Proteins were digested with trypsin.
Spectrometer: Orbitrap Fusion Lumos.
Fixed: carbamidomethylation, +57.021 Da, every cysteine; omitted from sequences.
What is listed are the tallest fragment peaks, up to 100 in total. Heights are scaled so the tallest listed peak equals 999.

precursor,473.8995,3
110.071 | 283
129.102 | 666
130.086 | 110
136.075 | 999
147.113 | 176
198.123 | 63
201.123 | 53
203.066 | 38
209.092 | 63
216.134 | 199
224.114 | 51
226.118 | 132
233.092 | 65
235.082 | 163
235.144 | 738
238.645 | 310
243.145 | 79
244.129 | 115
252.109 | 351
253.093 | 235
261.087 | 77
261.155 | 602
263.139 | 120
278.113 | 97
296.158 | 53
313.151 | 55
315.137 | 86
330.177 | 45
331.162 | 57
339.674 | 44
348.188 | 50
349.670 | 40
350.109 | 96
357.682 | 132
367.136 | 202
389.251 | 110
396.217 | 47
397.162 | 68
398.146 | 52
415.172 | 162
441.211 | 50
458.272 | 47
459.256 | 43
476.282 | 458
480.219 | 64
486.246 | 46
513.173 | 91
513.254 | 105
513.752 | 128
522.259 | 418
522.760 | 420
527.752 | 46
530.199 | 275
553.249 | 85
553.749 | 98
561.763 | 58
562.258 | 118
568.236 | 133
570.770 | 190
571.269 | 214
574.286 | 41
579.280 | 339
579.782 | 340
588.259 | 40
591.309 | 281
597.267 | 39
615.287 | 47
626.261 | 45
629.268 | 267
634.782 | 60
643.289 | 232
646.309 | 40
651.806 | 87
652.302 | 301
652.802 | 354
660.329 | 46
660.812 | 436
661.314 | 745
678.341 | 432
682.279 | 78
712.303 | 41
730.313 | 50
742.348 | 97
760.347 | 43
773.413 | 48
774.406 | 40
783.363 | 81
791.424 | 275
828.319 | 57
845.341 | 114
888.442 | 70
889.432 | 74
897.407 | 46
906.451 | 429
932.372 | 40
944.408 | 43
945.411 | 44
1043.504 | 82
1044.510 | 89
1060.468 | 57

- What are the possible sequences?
  VYNHDLSDSKNK
Est. probability: 99%

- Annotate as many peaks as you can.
  110.071 imm. H | 129.102 y1-H2O+ | 130.086 y1-NH3+ | 136.075 imm. Y | 147.113 y1+ | 198.123 SK-H2O internal | 201.123 LS internal | 203.066 SD internal | 216.134 SK internal | 224.114 NH-CO internal | 235.144 a2+ | 238.645 y4++ | 243.145 y2-H2O+ | 244.129 y2-NH3+ | 252.109 NH internal | 253.093 HD internal | 261.155 y2+ | 263.139 b2+ | 278.113 YN internal | 296.158 y5++ | 315.137 b5++ | 330.177 SKN internal | 331.162 y6-NH3++ | 339.674 y6++ | 367.136 NHD internal | 389.251 y3+ | 396.217 y7++ | 415.172 YNH internal | 458.272 y4-H2O+ | 459.256 y4-NH3+ | 476.282 y4+ | 480.219 NHDL internal | 513.254 y9-H2O++ | 513.752 y9-H2O++ M+1 | 522.259 y9++ | 522.760 y9++ M+1 | 530.199 YNHD internal | 570.770 y10-NH3++ | 571.269 b10-H2O++ | 574.286 y5-NH3+ | 579.280 y10++ | 579.782 y10++ M+1 | 591.309 y5+ | 629.268 b5+ | 651.806 y11-H2O++ | 652.302 y11-NH3++ | 652.802 y11-NH3++ M+1 | 660.329 y6-H2O+ | 660.812 y11++ | 661.314 y6-NH3+ | 678.341 y6+ | 742.348 b6+ | 773.413 y7-H2O+ | 791.424 y7+ | 888.442 y8-H2O+ | 889.432 y8-NH3+ | 906.451 y8+ | 944.408 b8+ | 945.411 b8+ M+1 | 1043.504 y9+ | 1044.510 y9+ M+1

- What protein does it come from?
  PorT family protein (CTI18_05610, A0A2G8IBC9), residues 206 to 217; it is shared, with other genes numbering 4.

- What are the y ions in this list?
  y1, y2, y3, y4, y5, y6, y7, y8, y9, y10 and y11.

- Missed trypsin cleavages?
  Yes, 1; the enzyme did not cut after K10.

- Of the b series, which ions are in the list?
  b2, b5, b6 and b8.